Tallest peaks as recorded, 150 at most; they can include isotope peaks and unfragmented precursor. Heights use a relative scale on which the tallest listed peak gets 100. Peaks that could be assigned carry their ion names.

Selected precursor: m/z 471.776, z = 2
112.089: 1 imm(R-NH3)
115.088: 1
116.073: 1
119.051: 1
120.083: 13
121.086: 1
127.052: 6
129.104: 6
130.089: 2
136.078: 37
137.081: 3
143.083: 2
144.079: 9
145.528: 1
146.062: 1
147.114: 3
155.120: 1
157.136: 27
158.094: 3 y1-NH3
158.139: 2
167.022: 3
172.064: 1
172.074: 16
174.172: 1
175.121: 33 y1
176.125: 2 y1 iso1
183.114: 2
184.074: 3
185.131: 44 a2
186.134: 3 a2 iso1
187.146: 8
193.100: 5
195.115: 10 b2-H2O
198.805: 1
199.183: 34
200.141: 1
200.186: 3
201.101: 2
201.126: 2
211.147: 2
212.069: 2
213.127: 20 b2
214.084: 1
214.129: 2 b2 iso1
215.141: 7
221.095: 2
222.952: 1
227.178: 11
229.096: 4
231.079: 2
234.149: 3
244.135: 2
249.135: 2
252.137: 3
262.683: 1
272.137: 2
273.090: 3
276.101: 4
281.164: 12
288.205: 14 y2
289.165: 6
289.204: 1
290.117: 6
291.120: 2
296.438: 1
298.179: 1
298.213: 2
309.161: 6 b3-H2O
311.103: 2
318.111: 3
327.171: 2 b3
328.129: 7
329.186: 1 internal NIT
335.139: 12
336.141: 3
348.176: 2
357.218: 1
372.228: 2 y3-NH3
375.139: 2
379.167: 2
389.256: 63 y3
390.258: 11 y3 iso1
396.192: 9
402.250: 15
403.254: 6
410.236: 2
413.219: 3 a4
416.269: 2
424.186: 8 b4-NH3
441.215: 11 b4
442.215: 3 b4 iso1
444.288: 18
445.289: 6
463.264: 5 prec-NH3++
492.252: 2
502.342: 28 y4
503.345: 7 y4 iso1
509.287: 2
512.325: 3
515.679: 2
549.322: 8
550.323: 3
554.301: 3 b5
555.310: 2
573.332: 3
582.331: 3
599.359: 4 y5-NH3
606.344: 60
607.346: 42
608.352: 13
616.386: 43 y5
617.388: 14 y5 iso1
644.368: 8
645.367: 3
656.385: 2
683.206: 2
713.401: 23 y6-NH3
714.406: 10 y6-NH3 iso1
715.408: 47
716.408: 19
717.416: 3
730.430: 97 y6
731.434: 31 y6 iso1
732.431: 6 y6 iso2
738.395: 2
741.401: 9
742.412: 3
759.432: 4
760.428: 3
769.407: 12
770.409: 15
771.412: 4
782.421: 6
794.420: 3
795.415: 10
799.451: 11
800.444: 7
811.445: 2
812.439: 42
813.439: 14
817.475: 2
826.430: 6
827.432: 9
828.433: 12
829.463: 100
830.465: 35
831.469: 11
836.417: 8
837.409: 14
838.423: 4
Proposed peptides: {"(ac)-AVNNITLR": 0.99}
Modified residues: acetylation on the N-terminus
Chemical formula: C40H71N13O13
Calculated mass: 941.5294 Da
Matched intensity: 35%
Bond coverage: 6 of 7
Precursor neutral mass: 941.537 Da

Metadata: The biological source of the sample is Homo sapiens. For these spectra the fragmentation method was HCD.